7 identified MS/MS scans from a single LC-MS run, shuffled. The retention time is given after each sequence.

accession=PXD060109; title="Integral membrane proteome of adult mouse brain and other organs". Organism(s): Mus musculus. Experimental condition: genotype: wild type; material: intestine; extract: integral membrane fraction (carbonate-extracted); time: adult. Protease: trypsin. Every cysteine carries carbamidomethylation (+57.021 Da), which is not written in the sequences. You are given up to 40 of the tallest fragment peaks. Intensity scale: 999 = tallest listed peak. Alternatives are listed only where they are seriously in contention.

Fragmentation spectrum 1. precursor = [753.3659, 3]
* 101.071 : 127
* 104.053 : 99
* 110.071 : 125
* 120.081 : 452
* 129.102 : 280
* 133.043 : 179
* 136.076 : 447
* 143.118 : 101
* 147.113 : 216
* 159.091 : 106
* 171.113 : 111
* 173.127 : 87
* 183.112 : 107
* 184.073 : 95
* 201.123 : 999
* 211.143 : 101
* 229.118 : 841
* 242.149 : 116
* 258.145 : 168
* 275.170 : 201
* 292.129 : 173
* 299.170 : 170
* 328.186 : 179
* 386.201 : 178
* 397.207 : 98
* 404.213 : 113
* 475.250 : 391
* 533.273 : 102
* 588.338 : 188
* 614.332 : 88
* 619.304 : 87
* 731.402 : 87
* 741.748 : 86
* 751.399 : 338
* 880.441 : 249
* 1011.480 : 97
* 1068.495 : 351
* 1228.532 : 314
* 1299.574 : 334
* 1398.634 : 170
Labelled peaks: a(2) 201.12 | b(2) 229.12 | imm. F 120.08 | imm. Y 136.08 | y(4) 475.25 | y(9) 1068.50 | y(6) 751.40 | y(11) 1299.57 | y(10) 1228.53 | y(1)-H2O 129.10 | y(7) 880.44 | y(1) 147.11 | y(2) 275.17 | y(5) 588.34 | b(3) 328.19 | imm. C(cam) 133.04 | y(3)-H2O 386.20 | int. SFG 292.13 | y(12) 1398.63 | int. GLQ 299.17 | y(2)-NH3 258.15 | imm. Q 101.07 | int. LQ 242.15 | y(3) 404.21 | int. GL 171.11 | int. GL-CO 143.12 | imm. M 104.05 | b(4)-H2O 397.21 | y(8) 1011.48 | b(6) 619.30
Sequence: DLVSFGLQVACGMEYLAEQK (confident)
RT: 148.7 min

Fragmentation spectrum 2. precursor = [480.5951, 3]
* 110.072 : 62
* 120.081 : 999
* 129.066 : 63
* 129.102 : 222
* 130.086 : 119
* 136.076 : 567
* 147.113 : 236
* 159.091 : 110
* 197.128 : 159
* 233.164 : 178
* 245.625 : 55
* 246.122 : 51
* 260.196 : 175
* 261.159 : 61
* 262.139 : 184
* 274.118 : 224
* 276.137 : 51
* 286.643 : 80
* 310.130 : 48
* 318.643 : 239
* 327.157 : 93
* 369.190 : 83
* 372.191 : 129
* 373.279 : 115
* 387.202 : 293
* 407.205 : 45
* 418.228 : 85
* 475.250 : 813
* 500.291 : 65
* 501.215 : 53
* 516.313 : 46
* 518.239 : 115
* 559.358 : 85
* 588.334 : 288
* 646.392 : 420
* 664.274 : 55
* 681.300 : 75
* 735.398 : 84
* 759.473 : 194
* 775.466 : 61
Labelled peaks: imm. Y 136.08 | y(5) 646.39 | int. LSW 387.20 | y(1) 147.11 | y(1)-H2O 129.10 | y(6) 759.47 | y(2) 260.20 | y(1)-NH3 130.09 | b(4) 518.24 | y(3) 373.28 | imm. W 159.09 | y(4) 559.36 | int. LSW-H2O 369.19 | b(5) 681.30 | b(5)-NH3 664.27 | b(4)-NH3 501.22 | b(2) 276.14
Sequence: M[+15.9949]KNQYLSWLIK (confident)
RT: 106.9 min

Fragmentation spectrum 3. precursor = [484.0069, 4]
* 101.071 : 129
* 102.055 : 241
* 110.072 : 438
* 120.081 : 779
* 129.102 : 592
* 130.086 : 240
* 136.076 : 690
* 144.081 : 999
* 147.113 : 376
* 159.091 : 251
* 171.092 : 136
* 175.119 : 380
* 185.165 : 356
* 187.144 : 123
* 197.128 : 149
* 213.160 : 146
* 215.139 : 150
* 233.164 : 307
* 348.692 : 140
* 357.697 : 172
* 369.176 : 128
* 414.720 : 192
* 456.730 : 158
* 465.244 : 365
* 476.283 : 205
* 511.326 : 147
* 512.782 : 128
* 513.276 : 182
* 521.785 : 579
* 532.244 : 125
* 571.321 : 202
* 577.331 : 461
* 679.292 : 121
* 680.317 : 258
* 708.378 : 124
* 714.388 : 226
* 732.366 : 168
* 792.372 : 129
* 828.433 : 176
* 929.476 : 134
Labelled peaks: imm. Y 136.08 | y(9)^2 521.79 | y(5) 577.33 | imm. H 110.07 | y(1) 175.12 | y(8)^2 465.24 | int. LV-CO 185.17 | a(1) 102.06 | y(6) 714.39 | y(4) 476.28 | y(10)^2 571.32 | y(7)^2 414.72 | y(9)-NH3^2 513.28 | y(7) 828.43 | y(6)^2 357.70 | y(8)-NH3^2 456.73 | int. LT 215.14 | int. LT-H2O 197.13 | int. LV 213.16 | y(6)-H2O^2 348.69 | y(8) 929.48 | b(6) 792.37 | b(3)-H2O 369.18 | y(9)-H2O^2 512.78 | b(4)-H2O 532.24 | int. LT-CO 187.14 | b(5) 679.29
Sequence: EKEYELVLTNHTSLTR (confident)
RT: 79.8 min

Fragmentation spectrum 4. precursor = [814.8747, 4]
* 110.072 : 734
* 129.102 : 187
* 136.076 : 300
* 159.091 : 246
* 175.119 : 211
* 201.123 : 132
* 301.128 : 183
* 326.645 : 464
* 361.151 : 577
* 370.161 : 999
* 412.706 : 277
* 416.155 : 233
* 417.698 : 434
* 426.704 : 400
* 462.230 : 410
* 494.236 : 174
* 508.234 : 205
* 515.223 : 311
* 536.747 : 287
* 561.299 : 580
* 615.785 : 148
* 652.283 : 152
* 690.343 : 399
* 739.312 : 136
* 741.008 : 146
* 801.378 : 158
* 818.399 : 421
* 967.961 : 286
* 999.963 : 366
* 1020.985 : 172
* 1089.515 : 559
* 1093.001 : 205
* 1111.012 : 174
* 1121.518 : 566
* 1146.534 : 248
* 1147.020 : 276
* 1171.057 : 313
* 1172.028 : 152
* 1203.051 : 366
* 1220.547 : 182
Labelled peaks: b(6)^2 370.16 | imm. H 110.07 | y(5) 561.30 | y(19)^2 1121.52 | y(19)-CH4SO^2 1089.52 | b(5)^2 326.65 | b(7)-H2O^2 417.70 | y(7) 818.40 | y(4) 462.23 | b(7)^2 426.70 | y(6) 690.34 | y(17)^2 999.96 | y(20)^2 1203.05 | b(4) 515.22 | imm. Y 136.08 | b(9)^2 536.75 | y(17)-CH4SO^2 967.96 | b(19)^2 1146.53 | imm. W 159.09 | b(3) 416.16 | y(1) 175.12 | y(18)^2 1093.00 | b(8)^2 508.23 | b(2) 301.13 | b(18)^2 1111.01 | y(7)-NH3 801.38 | b(5) 652.28 | b(18)^3 741.01 | b(6) 739.31 | int. SL 201.12
Sequence: HYDVHSLYGWSQTRPTYEAM[+15.9949]QEVTGER (confident)
RT: 92.8 min

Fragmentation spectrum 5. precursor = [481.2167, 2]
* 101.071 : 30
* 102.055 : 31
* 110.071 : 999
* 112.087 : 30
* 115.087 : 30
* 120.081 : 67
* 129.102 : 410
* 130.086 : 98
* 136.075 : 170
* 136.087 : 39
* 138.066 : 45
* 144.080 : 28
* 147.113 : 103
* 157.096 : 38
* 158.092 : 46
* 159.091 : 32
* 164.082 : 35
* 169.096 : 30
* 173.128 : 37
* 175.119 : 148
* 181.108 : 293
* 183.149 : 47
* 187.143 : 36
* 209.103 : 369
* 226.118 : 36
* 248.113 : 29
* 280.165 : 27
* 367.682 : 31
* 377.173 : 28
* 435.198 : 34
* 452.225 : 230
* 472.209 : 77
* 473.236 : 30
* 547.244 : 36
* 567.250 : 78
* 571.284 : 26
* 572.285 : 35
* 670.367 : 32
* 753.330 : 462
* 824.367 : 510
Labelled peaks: imm. H 110.07 | y(6) 824.37 | y(5) 753.33 | b(2) 209.10 | a(2) 181.11 | y(3) 452.23 | imm. Y 136.08 | y(1) 175.12 | y(4) 567.25 | parent-H2O^2 472.21 | y(1)-NH3 158.09 | y(3)-NH3 435.20 | imm. W 159.09 | imm. R-NH3 112.09 | y(5)^2 377.17
Sequence: HAWDNYR (confident)
RT: 48.2 min

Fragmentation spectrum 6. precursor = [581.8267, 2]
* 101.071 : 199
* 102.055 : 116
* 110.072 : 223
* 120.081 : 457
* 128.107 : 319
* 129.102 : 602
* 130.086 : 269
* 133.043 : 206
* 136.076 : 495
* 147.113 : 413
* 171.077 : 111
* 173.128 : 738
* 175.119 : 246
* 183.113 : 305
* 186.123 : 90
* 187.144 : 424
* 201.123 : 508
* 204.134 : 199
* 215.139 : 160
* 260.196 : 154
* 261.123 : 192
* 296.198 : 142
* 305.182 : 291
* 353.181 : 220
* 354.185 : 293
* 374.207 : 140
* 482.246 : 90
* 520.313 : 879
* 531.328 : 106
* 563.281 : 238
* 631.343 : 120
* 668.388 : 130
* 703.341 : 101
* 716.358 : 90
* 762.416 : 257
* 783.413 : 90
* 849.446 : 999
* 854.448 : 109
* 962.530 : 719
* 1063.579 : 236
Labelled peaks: y(7) 849.45 | y(4) 520.31 | a(2) 173.13 | y(8) 962.53 | y(1)-H2O 129.10 | b(2) 201.12 | imm. Y 136.08 | int. TL-CO 187.14 | y(1) 147.11 | b(2)-H2O 183.11 | y(1)-NH3 130.09 | y(6) 762.42 | y(9) 1063.58 | imm. Q 101.07 | int. PY 261.12 | int. TL 215.14 | y(2) 260.20 | b(3)-H2O 296.20 | int. PYI 374.21 | y(5)-NH3 631.34
Sequence: VTLSNQPYIK (confident)
RT: 65.8 min

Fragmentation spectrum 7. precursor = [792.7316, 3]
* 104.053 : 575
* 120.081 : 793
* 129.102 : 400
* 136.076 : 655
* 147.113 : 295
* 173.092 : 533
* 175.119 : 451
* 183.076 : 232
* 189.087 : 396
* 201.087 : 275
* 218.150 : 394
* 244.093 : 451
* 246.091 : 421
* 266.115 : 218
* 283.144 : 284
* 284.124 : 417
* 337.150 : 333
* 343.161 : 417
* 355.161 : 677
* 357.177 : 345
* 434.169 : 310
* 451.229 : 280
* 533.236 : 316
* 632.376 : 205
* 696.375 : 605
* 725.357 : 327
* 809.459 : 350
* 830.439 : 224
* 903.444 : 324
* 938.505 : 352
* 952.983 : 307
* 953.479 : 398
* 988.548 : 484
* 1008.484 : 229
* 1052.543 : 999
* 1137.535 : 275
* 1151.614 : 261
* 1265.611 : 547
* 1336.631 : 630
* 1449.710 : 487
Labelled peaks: imm. F 120.08 | b(4)-H2O 355.16 | y(10) 1336.63 | y(9) 1265.61 | a(2) 173.09 | y(11) 1449.71 | int. DQ 244.09 | y(1) 175.12 | b(3)-H2O 284.12 | int. VDQ 343.16 | y(15)^2+i 953.48 | int. DQI 357.18 | y(11)^2 725.36 | y(14)^2 903.44 | y(15)^2 952.98 | y(3) 451.23 | y(8) 1137.54 | b(2) 201.09 | b(2)-H2O 183.08 | y(7) 1008.48
Sequence: EATAVVDQILAQEENWKFER (confident)
RT: 130.4 min